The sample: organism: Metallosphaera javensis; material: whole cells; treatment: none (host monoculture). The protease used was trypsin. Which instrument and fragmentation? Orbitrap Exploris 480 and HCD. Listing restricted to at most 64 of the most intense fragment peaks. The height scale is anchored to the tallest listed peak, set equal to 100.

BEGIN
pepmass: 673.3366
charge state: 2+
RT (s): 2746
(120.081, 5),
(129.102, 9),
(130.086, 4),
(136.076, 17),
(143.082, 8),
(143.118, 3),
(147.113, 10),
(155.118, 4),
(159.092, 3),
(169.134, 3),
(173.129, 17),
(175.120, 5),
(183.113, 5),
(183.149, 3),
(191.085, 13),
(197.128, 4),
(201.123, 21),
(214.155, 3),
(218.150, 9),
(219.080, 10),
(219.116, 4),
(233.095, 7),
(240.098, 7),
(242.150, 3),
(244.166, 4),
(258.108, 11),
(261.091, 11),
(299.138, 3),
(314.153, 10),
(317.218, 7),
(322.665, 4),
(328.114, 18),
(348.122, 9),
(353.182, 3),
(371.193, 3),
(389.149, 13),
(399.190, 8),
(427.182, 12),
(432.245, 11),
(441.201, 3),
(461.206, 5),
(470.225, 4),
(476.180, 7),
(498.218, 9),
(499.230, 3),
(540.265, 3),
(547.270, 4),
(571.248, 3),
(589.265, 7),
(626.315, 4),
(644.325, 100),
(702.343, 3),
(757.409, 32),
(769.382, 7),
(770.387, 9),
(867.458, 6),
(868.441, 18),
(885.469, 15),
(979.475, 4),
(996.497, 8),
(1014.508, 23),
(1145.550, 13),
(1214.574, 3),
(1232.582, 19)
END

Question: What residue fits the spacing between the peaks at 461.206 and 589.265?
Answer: The two peaks differ by 128.059; this matches glutamine (Q), residue mass 128.059.

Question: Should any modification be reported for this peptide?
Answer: The answer is no.

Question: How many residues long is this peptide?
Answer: It contains 12 residues.

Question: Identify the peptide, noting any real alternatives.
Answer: {"ISMEQLPDDVAK": 0.99}

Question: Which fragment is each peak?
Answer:
m/z 129.102: y1-H2O
m/z 130.086: y1-NH3
m/z 147.113: y1
m/z 173.129: a2
m/z 183.113: b2-H2O
m/z 191.085: SM-CO internal
m/z 201.123: b2
m/z 214.155: QL-CO internal
m/z 218.150: y2
m/z 219.080: SM internal
m/z 233.095: ME-CO internal
m/z 240.098: EQ-H2O internal
m/z 242.150: QL internal
m/z 258.108: EQ internal
m/z 261.091: ME internal
m/z 314.153: b3-H2O
m/z 317.218: y3
m/z 322.665: y6^2+
m/z 328.114: PDD internal
m/z 348.122: SME internal
m/z 353.182: EQL-H2O internal
m/z 371.193: EQL internal
m/z 389.149: MEQ internal
m/z 427.182: PDDV internal
m/z 432.245: y4
m/z 441.201: LPDD internal
m/z 461.206: b4
m/z 476.180: SMEQ internal
m/z 498.218: PDDVA internal
m/z 547.270: y5
m/z 589.265: b5
m/z 626.315: y6-H2O
m/z 644.325: y6
m/z 702.343: b6
m/z 757.409: y7
m/z 867.458: y8-H2O
m/z 868.441: y8-NH3
m/z 885.469: y8
m/z 996.497: y9-H2O
m/z 1014.508: y9
m/z 1145.550: y10
m/z 1214.574: y11-H2O
m/z 1232.582: y11

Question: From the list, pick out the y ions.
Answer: y1, y2, y3, y4, y5, y6, y7, y8, y9, y10 and y11.

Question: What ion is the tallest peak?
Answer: You are looking at y6 at m/z 644.325, which corresponds to the last 6 residues (PDDVAK), charge 1+.